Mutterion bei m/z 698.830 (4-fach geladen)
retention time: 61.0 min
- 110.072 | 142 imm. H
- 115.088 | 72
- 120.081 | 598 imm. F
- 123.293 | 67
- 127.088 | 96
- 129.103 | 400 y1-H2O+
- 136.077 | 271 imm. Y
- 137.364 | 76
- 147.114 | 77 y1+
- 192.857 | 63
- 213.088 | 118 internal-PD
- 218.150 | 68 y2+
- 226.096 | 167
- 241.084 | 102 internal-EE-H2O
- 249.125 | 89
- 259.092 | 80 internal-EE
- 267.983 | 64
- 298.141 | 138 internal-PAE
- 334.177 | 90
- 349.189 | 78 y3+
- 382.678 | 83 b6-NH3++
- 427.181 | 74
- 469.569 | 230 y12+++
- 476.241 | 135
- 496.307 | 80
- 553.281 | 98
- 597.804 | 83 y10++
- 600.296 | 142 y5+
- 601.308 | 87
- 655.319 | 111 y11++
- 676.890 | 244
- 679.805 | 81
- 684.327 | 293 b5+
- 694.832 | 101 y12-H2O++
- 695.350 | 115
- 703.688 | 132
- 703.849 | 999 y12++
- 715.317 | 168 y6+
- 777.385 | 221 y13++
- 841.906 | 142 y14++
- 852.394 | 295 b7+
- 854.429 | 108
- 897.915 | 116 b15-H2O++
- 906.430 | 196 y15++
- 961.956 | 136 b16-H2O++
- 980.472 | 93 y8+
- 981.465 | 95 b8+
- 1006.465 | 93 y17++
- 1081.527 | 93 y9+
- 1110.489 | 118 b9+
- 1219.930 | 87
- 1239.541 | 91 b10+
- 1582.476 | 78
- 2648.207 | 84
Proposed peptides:
1) YKMNFPAEEEFPDLTKHN(deam)NHMAK (confidence 0.95)
2) YKMNFPAEEEFPDLTKHNN(deam)HMAK (confidence 0.05)
The fragments leave the site open.
Chemical formula: C124H182N32O38S2 | Calculated monoisotopic mass: 2791.2734 Da | Intensity explained: 73% | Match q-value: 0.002 | Protein: Creatine kinase M-type (CKM, A0A6J0T6F6) | Taxon: Pogona vitticeps | Precursor neutral mass: 2791.291 Da | Order not shown by the fragments: Y1-F5, K16-H17, N19-H20

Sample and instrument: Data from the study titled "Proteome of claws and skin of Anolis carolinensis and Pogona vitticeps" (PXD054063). Organisms in this study: Anolis carolinensis and Pogona vitticeps. Recorded for this sample: material: back skin. Protease for the digest: trypsin. How were the spectra acquired? On Orbitrap Exploris 480, using HCD.